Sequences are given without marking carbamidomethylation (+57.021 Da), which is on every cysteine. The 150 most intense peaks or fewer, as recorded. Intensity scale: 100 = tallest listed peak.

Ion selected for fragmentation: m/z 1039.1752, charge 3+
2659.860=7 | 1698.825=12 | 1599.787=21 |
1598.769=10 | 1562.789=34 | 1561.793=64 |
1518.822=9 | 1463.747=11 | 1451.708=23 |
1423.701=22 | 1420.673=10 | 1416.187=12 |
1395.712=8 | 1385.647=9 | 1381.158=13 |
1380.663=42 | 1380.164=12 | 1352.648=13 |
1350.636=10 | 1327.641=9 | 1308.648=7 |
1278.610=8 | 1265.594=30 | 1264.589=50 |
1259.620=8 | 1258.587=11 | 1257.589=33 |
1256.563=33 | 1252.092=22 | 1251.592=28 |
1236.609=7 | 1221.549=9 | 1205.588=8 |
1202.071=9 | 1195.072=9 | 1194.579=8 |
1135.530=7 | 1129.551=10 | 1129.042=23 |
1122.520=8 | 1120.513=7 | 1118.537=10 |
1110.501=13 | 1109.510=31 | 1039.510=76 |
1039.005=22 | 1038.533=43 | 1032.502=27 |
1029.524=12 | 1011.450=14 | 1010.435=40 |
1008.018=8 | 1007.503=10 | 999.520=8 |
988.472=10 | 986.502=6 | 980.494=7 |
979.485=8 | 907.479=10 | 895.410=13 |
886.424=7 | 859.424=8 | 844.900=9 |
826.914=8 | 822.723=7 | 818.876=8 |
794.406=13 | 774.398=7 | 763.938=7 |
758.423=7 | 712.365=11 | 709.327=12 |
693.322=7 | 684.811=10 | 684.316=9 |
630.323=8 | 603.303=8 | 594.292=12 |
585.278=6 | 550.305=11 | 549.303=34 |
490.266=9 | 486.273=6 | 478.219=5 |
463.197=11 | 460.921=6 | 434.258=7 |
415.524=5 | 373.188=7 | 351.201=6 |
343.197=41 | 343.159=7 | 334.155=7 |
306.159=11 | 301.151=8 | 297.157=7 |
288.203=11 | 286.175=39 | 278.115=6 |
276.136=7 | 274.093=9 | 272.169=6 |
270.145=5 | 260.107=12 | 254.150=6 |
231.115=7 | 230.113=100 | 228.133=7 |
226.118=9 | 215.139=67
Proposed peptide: TLAAGSINMAEVMQHPSEGGQVLSLCSSIK - fairly high
Mods: only the fixed ones | Molecular formula: C130H219N37O45S3 | Error: -3.5 ppm | Share of listed intensity explained: 23% | Bonds covered: 13 of 29 | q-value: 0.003 | From protein: Phosphofurin acidic cluster sorting protein 2 (Pacs2, Q3V3Q7) | Residues: 101-130 | Organism: Mus musculus | Neutral mass: 3114.504 Da
Labelled peaks:
ion	m/z
b2	215.14
b3	286.18
y4	434.26
y5	594.29
y7	794.41
b9	859.42
y8	907.48
y18^2	979.49
y21-17^2	1120.51
y21^2	1129.04
y21^2+i	1129.55
y22^2	1194.58
y22^2+i	1195.07
y23^2	1251.59
y23^2+i	1252.09
y26^2	1380.16
y15	1561.79
y15+i	1562.79
y16	1698.83

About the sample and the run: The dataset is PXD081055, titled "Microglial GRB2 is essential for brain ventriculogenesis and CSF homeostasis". The sample is from Mus musculus. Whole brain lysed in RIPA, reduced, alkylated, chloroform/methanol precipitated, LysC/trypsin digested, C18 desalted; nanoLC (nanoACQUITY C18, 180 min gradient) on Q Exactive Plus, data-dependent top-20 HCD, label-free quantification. Recorded for this sample: material: whole brain; genotype: microglia-specific Grb2 knockout (Cx3cr1-Cre Grb2 fl/fl); health: hydrocephalus. The proteins were cleaved with trypsin. Instrument: Q Exactive Plus, HCD.